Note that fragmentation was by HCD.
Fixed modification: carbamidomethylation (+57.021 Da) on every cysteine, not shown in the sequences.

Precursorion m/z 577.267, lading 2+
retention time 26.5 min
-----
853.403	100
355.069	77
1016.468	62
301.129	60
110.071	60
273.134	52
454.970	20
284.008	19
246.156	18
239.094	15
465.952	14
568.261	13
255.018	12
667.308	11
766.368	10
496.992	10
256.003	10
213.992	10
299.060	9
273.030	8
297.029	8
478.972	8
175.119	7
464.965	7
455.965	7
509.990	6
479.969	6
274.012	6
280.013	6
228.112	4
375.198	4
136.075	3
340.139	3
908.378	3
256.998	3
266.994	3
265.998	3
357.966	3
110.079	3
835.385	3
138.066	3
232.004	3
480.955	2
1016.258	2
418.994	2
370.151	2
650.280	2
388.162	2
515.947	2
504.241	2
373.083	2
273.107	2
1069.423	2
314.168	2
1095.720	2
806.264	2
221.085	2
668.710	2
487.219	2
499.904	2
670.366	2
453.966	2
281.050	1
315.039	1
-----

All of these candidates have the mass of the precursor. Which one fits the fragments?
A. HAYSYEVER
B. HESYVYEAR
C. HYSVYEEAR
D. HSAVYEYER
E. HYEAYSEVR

Choice C, HYSVYEEAR. Totals of matched b and y ions: 2 for A, 5 for B, 11 for C, 2 for D and 4 for E.

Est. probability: 0.99
Fragment matches: imm(H) at 110.071; imm(Y) at 136.075; y1 at 175.119; y2 at 246.156; a2 at 273.134; b2 at 301.129; b3-H2O at 370.151; y3 at 375.198; b3 at 388.162; y4-NH3 at 487.219; y4 at 504.241; precursor-H2O^2 at 568.261; y5-NH3 at 650.280; y5 at 667.308; y6 at 766.368; y7 at 853.403; b7 at 908.378; y8 at 1016.468